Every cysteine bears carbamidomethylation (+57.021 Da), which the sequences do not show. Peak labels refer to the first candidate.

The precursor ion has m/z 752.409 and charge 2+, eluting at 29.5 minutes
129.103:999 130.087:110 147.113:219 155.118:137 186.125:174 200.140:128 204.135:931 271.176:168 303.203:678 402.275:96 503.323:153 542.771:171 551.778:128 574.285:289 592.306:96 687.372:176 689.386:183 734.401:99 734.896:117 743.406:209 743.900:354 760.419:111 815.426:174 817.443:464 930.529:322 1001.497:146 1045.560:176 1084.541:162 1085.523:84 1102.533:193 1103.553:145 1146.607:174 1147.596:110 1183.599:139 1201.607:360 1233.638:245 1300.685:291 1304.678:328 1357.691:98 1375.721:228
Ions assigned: y1-H2O (129.103) | y1-NH3 (130.087) | y1 (147.113) | y2-H2O (186.125) | b2 (200.140) | y2 (204.135) | b3 (271.176) | y3 (303.203) | y4 (402.275) | y5 (503.323) | b12-H2O++ (542.771) | b12++ (551.778) | b6 (574.285) | b13-H2O++ (592.306) | b7 (687.372) | y7 (689.386) | p-H2O++ (743.406) | p-NH3++ (743.900) | y8 (760.419) | b9 (815.426) | y9 (817.443) | y10 (930.529) | b11 (1001.497) | y11 (1045.560) | b12-H2O (1084.541) | b12-NH3 (1085.523) | b12 (1102.533) | y12 (1146.607) | b13-H2O (1183.599) | b13 (1201.607) | y13 (1233.638) | b14 (1300.685) | y14 (1304.678) | b15 (1357.691) | y15 (1375.721)
Top hit: KAASTDLGAGETVVGK, probability 99%
Molecular formula: C63H110N18O24
Monoisotopic mass: 1502.7940 Da
From protein: R3H domain-containing protein 1 (R3HDM1, Q15032)
Protein positions: 970-985
Species: Homo sapiens
Measured neutral mass: 1502.803 Da
Residues whose order the peaks leave open: G10-E11

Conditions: The sample was obtained from Homo sapiens. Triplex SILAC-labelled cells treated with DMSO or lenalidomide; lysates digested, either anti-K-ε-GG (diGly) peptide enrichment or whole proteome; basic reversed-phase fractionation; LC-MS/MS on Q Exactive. Experimental condition: extract: whole proteome; method: triplex SILAC (light/medium/heavy), basic reversed-phase fractionation, Q Exactive; silac mix: light DMSO, medium lenalidomide 1 uM, heavy lenalidomide 10 uM; fraction: 13. For digestion, trypsin was used. Precursor fragmentation: HCD.